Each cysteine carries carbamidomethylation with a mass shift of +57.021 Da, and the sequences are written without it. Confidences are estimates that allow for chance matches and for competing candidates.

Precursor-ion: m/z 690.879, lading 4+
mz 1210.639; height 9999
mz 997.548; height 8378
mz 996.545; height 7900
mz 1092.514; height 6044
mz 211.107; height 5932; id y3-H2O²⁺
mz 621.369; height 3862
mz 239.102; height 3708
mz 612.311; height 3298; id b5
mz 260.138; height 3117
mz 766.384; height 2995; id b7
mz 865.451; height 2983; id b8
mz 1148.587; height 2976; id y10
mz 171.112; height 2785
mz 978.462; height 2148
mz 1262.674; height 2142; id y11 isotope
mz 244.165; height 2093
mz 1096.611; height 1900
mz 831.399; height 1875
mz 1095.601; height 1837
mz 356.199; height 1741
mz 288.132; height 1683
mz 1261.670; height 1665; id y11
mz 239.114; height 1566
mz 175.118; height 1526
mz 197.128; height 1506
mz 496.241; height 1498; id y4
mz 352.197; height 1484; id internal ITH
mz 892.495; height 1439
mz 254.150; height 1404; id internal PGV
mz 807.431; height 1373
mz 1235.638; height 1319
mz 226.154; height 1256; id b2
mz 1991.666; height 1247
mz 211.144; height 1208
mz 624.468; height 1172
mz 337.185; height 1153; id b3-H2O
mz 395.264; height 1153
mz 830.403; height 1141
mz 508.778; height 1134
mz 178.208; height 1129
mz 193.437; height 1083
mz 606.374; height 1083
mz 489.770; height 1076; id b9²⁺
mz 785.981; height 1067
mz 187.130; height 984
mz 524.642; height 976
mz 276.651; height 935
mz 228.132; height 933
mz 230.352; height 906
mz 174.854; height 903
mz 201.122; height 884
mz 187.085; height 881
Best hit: (+26)-KAEWAPGVLAVITHLNVDKPVGYEK, probability 35%

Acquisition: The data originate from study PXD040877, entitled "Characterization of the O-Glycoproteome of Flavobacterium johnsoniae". Sample origin: Flavobacterium johnsoniae UW101. Sample details: strain: UW101; material: soluble fraction; extract: SDS-PAGE gel bands, trypsin digest. Digestion: trypsin. Note that the instrument was Orbitrap Fusion Lumos.